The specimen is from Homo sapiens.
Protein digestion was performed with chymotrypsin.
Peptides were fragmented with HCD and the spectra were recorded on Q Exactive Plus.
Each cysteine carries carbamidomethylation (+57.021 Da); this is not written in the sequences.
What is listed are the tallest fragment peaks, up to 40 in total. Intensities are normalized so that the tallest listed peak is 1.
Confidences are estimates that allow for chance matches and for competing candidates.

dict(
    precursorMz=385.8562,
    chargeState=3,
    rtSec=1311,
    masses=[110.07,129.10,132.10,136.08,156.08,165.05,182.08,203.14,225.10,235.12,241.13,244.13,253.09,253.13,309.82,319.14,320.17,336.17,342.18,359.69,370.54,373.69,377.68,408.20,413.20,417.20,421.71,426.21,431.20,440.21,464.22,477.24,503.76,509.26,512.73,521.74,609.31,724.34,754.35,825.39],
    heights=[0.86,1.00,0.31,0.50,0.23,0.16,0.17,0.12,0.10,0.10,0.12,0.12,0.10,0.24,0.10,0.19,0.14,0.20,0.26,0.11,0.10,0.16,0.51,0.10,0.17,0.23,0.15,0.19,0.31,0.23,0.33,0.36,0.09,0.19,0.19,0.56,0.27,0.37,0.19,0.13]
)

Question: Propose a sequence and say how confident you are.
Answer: LDSRHLDHY (confidence 99%)

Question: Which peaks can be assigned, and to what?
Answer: 110.07 is imm. H, 136.08 is imm. Y, 182.08 is y1, 309.82 is y7^3+, 319.14 is y2, 464.22 is y7^2+, 512.73 is y8-H2O^2+, 521.74 is y8^2+, 609.31 is b5